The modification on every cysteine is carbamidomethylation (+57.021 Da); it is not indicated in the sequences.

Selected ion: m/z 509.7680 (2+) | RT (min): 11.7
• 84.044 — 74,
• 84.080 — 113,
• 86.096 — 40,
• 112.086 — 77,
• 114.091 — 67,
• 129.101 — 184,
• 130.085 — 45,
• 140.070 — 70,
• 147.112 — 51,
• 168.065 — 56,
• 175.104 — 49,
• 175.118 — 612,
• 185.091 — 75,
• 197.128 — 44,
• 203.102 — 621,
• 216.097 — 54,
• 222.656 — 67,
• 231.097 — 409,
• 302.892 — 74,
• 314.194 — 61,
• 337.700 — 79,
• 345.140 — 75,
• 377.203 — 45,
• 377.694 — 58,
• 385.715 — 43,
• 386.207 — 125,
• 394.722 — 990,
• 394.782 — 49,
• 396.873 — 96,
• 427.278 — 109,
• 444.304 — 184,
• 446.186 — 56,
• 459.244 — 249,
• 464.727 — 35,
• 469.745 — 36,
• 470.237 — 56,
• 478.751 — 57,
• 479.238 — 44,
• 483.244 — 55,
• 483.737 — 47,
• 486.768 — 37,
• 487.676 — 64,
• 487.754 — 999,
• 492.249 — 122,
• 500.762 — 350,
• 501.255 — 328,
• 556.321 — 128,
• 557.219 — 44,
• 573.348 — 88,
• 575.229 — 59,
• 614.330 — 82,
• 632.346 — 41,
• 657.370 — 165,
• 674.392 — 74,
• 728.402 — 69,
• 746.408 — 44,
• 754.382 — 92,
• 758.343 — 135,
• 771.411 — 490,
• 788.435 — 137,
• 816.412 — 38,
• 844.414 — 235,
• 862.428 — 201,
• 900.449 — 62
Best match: TENTEIRR
Probability correct: 99%
Could also be: none
Modified residues: none | Formula: C40H71N15O16 | Error: +1.1 ppm | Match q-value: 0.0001 | Protein match: Acyl-activating enzyme 16 (KIW84_052949, A0A9D5AI35) | Location: 50-57 | Protein's organism: Pisum sativum | Neutral mass: 1017.521 Da
Matched peaks:
• 84.044 — 74 immonium E-H2O,
• 84.080 — 113 unknown,
• 86.096 — 40 immonium L/I,
• 112.086 — 77 immonium R-NH3,
• 114.091 — 67 unknown,
• 129.101 — 184 unknown,
• 130.085 — 45 unknown,
• 140.070 — 70 unknown,
• 147.112 — 51 unknown,
• 168.065 — 56 unknown,
• 175.104 — 49 unknown,
• 175.118 — 612 y1,
• 185.091 — 75 unknown,
• 197.128 — 44 unknown,
• 203.102 — 621 a2,
• 216.097 — 54 int NT,
• 222.656 — 67 unknown,
• 231.097 — 409 b2,
• 302.892 — 74 unknown,
• 314.194 — 61 y2-NH3,
• 337.700 — 79 y5++,
• 345.140 — 75 b3,
• 377.203 — 45 unknown,
• 377.694 — 58 unknown,
• 385.715 — 43 y6-H2O++,
• 386.207 — 125 y6-NH3++,
• 394.722 — 990 y6++,
• 394.782 — 49 unknown,
• 396.873 — 96 unknown,
• 427.278 — 109 y3-NH3,
• 444.304 — 184 y3,
• 446.186 — 56 b4,
• 459.244 — 249 y7++,
• 464.727 — 35 unknown,
• 469.745 — 36 unknown,
• 470.237 — 56 unknown,
• 478.751 — 57 unknown,
• 479.238 — 44 unknown,
• 483.244 — 55 unknown,
• 483.737 — 47 unknown,
• 486.768 — 37 unknown,
• 487.676 — 64 unknown,
• 487.754 — 999 unknown,
• 492.249 — 122 unknown,
• 500.762 — 350 prec-H2O++,
• 501.255 — 328 prec-NH3++,
• 556.321 — 128 y4-NH3,
• 557.219 — 44 b5-H2O,
• 573.348 — 88 y4,
• 575.229 — 59 b5,
• 614.330 — 82 unknown,
• 632.346 — 41 unknown,
• 657.370 — 165 y5-NH3,
• 674.392 — 74 y5,
• 728.402 — 69 unknown,
• 746.408 — 44 unknown,
• 754.382 — 92 unknown,
• 758.343 — 135 unknown,
• 771.411 — 490 y6-NH3,
• 788.435 — 137 y6,
• 816.412 — 38 unknown,
• 844.414 — 235 b7,
• 862.428 — 201 unknown,
• 900.449 — 62 y7-NH3

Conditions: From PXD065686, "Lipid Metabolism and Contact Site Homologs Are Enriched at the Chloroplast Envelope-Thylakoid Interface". Species: Lathyrus oleraceus. The proteins underwent trypsin digestion. The measurements were made on Orbitrap Eclipse.